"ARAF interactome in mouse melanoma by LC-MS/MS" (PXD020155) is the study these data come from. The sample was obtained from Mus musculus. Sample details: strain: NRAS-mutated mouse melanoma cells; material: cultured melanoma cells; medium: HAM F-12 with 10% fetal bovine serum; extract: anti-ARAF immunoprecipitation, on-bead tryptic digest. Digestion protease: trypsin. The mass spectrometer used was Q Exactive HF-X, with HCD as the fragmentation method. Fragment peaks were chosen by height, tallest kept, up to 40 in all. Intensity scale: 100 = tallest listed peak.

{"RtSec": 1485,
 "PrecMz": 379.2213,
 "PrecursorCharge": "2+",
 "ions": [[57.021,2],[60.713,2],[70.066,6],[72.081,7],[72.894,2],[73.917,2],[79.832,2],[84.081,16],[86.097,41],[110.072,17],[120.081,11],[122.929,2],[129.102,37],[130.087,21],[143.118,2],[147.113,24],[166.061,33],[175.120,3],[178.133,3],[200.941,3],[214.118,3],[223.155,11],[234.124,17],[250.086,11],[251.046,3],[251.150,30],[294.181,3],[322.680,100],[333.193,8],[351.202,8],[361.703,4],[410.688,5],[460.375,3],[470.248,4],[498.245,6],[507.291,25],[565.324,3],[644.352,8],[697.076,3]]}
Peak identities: immonium V 72.08 | immonium K-17 84.08 | immonium L/I 86.10 | immonium H 110.07 | immonium F 120.08 | y1-18 129.10 | y1-17 130.09 | y1 147.11 | internal GVG 214.12 | a2 223.16 | b2 251.15 | y2 294.18 | y6^2+ 322.68 | y3-18 333.19 | y3 351.20 | y5 507.29 | y6 644.35
Proposed peptide: IHGVGFK
Chance of being right: 99%
Lower-ranked matches: none close
Modified residues: none; Formula: C36H56N10O8; Monoisotopic mass: 756.4283 Da; Intensity explained: 75%; Backbone bonds with an ion: 5 of 6; Source protein: Large ribosomal subunit protein eL31 (Rpl31, P62900); Organism: Mus musculus; Precursor neutral mass: 756.428 Da